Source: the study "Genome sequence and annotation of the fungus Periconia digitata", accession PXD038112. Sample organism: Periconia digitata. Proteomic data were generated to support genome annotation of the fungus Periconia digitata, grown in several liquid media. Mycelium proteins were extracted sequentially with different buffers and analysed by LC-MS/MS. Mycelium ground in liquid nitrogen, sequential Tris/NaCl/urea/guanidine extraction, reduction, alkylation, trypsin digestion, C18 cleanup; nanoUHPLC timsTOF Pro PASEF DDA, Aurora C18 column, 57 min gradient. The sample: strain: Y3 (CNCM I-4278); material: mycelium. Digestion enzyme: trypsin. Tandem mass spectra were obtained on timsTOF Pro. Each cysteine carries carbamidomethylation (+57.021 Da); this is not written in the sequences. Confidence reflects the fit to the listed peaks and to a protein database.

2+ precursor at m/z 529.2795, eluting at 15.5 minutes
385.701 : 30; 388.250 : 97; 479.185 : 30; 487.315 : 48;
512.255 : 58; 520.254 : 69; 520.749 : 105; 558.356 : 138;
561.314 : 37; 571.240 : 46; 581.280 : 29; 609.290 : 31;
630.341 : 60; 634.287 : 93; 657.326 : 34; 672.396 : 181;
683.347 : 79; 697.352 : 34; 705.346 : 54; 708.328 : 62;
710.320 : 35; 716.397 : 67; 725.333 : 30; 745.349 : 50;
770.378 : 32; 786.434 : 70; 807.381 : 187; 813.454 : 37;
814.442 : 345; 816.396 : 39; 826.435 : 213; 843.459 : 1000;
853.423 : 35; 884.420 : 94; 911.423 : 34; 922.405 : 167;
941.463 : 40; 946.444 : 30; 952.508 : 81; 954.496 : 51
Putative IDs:
  DVGNNAVGLAK (99%)
Modified residues: none; Elemental formula: C44H76N14O16; Theoretical neutral mass: 1056.5564 Da; Bonds covered: 6 of 10; Species: Periconia digitata; Precursor neutral mass: 1056.544 Da
Fragment matches: 388.250 (y4), 487.315 (y5), 558.356 (y6), 672.396 (y7), 786.434 (y8), 843.459 (y9), 571.240 (b6), 826.435 (y9-NH3)